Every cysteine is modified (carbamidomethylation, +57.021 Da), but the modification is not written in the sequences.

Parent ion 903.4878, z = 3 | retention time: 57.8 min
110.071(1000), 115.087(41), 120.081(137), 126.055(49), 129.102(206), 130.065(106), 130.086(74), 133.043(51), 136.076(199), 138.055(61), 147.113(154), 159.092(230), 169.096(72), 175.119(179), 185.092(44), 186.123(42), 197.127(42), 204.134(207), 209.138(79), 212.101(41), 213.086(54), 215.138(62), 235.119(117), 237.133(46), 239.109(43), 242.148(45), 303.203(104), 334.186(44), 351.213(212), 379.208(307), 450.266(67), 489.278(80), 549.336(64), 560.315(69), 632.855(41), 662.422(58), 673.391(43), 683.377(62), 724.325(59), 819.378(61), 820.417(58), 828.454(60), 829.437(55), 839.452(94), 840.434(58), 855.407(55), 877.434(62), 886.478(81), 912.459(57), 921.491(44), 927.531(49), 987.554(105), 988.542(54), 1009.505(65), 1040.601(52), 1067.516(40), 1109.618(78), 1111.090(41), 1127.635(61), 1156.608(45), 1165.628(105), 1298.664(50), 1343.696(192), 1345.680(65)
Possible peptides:
  AAVHPPALAVLSHTPDGATQTIAWVGK - 90%
Chemical formula: C123H194N34O35 | Calculated mass: 2707.4446 Da | Backbone bonds with an ion: 14 of 26 | Protein: Aminopeptidase like 1 (NPEPL1, A0A5F9DUB9) | Protein's organism: Oryctolagus cuniculus | Neutral mass: 2707.442 Da | Order taken from the database: A1-V3, P5-A9, P15-T21
Peak identities:
- Imm-H, 110.071
- a2, 115.087
- y1-H2O, 129.102
- y1-NH3, 130.086
- y1, 147.113
- Imm-W, 159.092
- int PA, 169.096
- int PD-CO, 185.092
- y2-H2O, 186.123
- int TI-H2O, 197.127
- y2, 204.134
- int VH-CO, 209.138
- int PD, 213.086
- int TI, 215.138
- int HP, 235.119
- int VH, 237.133
- b3, 242.148
- y3, 303.203
- int VHP, 334.186
- a4, 351.213
- b4, 379.208
- int PPALA, 450.266
- y4, 489.278
- int PPALAV, 549.336
- y5, 560.315
- b13^2, 632.855
- y6, 673.391
- b14^2, 683.377
- b9, 828.454
- b10, 927.531
- b21-H2O^2, 1009.505
- b11, 1040.601
- b12-H2O, 1109.618
- b12, 1127.635
- y23-H2O^2, 1156.608
- y23^2, 1165.628
- y13, 1343.696

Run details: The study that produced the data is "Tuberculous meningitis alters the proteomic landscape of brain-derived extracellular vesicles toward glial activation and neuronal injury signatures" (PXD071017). The biological source of the sample is Oryctolagus cuniculus. Recorded for this sample: material: brain-derived extracellular vesicles. The protease used was trypsin. These spectra were measured on Orbitrap Exploris 240.